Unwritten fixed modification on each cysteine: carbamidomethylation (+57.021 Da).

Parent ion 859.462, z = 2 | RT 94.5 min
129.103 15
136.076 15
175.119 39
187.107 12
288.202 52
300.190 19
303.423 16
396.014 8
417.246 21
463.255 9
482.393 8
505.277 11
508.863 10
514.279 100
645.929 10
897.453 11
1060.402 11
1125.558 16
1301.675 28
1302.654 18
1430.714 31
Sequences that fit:
* SVLYIDLPERDELR 99%
Modifications: none; Molecular formula: C76H124N20O25; Calculated monoisotopic mass: 1716.9046 Da; Matched intensity: 79%; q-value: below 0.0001; Protein match: Transcriptional regulator CtsR (BATR1942_19025, A0ABN3ZL18); Species: Bacillus atrophaeus
Interpreted peaks: [(175.119, "y1"), (288.202, "y2"), (417.246, "y3"), (514.279, "y8^2"), (187.107, "b2"), (300.190, "b3"), (463.255, "b4"), (1301.675, "b11"), (1430.714, "b12"), (897.453, "y7-NH3"), (505.277, "y8-H2O^2"), (1125.558, "y9-NH3"), (136.076, "imm. Y")]

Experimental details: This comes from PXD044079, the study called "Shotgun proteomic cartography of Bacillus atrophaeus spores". The sample comes from Bacillus atrophaeus ATCC 9372. Experimental condition: strain: ATCC 9372; material: spores; extract: SDS-PAGE single band, trypsin digest. Digestion enzyme: trypsin. Data were collected on Q Exactive HF.